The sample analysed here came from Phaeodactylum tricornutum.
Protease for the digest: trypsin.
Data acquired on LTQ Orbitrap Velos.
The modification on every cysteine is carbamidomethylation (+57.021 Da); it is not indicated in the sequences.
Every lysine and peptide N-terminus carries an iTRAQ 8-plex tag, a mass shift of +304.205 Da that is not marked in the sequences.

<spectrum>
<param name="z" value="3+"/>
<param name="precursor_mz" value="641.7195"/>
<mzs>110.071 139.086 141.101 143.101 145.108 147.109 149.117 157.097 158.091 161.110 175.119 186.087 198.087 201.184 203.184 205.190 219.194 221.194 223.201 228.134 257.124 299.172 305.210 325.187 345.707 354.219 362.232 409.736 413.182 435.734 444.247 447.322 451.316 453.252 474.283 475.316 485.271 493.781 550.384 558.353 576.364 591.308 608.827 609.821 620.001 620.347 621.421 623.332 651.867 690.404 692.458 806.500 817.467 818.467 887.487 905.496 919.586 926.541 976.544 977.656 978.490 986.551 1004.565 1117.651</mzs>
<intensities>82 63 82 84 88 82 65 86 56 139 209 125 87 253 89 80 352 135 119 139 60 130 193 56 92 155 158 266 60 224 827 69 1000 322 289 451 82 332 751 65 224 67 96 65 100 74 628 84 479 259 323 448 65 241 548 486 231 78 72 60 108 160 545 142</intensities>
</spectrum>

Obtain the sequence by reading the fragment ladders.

Precursor (3+) at m/z 641.7195: neutral mass 1922.137 Da.

y ladder as read from the C-terminus, with water plus a proton (19.018) as the base:
y1 451.316: +432.298 = K(+304.21)
y2 550.384: +99.068 = V
y3 621.421: +71.037 = A
y4 692.458: +71.037 = A
y5 806.500: +114.042 = N
y6 919.586: +113.086 = L/I
Delta (MH+ - last y): 1003.56 = a gap that this step does not resolve

Beginning at a proton (1.007), read the b ions from the N-terminus:
b1 362.232: +361.225 = G with the terminal +304.21
b2 475.316: +113.084 = L/I
b3 576.364: +101.048 = T
b4 690.404: +114.040 = N
b5 818.467: +128.063 = Q
b6 905.496: +87.029 = S
b7 1004.565: +99.069 = V
b8 1117.651: +113.086 = L/I

Assigned peptide GITNQSVLNAAVK, theoretical mass 1922.141 Da. The mass differences alone cannot distinguish L from I.

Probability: 0.99
Assigned peaks:
  451.316 y_1
  550.384 y_2
  621.421 y_3
  692.458 y_4
  806.500 y_5
  919.586 y_6
  362.232 b_1
  475.316 b_2
  576.364 b_3
  690.404 b_4
  818.467 b_5
  905.496 b_6
  1004.565 b_7
  1117.651 b_8
  558.353 b_3-H2O
  887.487 b_6-H2O
  986.551 b_7-H2O
  447.322 a_2
  158.091 NA-CO internal
  186.087 NA internal
  228.134 LN internal
  257.124 NAA internal
  299.172 LNA internal
  305.210 whole tag